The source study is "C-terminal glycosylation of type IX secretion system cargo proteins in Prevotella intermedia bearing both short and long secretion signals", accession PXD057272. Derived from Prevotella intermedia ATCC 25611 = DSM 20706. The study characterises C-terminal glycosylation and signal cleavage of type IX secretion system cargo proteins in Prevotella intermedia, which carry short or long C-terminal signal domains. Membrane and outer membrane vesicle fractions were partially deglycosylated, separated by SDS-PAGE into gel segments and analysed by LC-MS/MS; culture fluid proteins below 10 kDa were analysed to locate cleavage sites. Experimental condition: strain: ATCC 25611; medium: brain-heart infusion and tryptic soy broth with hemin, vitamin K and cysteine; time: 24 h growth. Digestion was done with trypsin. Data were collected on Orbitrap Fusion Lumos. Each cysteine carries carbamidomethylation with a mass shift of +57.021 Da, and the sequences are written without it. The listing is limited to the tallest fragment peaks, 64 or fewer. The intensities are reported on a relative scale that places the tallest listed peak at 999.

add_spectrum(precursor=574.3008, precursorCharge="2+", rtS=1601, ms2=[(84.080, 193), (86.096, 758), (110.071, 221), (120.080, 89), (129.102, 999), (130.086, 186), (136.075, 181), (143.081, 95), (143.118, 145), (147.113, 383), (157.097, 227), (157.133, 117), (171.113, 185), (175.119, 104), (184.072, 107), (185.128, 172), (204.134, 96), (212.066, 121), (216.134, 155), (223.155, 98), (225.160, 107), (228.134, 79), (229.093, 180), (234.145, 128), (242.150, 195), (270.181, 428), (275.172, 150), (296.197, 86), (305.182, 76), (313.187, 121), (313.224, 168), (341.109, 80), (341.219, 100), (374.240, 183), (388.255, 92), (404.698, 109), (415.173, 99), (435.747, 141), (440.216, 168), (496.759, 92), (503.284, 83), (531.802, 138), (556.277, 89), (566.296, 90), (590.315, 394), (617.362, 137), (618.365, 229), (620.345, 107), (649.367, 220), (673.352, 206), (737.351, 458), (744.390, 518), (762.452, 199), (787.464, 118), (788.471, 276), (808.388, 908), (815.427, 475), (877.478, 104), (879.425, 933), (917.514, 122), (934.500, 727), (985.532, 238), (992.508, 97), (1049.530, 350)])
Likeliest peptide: YNHIICISK
P(correct): 99%
Formula: C51H82N14O14S
Theoretical neutral mass: 1146.5856 Da
Cleavages seen: 5 of 8
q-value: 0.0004
Precursor neutral mass: 1146.587 Da
Residues whose order the peaks leave open: Y1-N2, I5-I7
Annotation:
mz,ion
129.102,y1-H2O
86.096,immonium L/I
147.113,y1
110.071,immonium H
84.080,immonium K-NH3
130.086,y1-NH3
136.075,immonium Y
216.134,y2-H2O
435.747,y7^2
234.145,y2
620.345,y5
415.173,b3
Probable second peptide in the scan: VGLAAM(ox)SENIK, charge 2, m/z 574.80; its peaks: b2 157.097, b3 270.181, b4 341.219, y3 374.240, y4 503.284, y5 590.315, y6 737.351, y7 808.388, y8 879.425, y9 992.508, y10 1049.530